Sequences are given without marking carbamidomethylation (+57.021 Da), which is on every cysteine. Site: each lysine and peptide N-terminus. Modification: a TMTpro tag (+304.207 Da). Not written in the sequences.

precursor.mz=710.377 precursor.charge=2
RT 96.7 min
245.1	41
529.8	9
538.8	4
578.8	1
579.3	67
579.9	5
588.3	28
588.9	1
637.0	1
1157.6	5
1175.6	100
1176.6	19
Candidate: AFAAYFTVPE (prob. 60%)
Fragment matches: 245.1 is y2 | 538.8 is b7^2 | 1157.6 is b8-18 | 1175.6 is b8 | 1176.6 is b8+i

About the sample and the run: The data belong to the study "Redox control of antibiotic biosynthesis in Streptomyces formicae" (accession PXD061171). Sample: Streptomyces formicae. Sample conditions: material: whole-cell biomass; medium: SFM agar; time: 5 days growth. Digested with trypsin. The measurements used Orbitrap Eclipse as the mass spectrometer and CID for fragmentation. Fragment masses are of low resolution, good to about 0.5 m/z.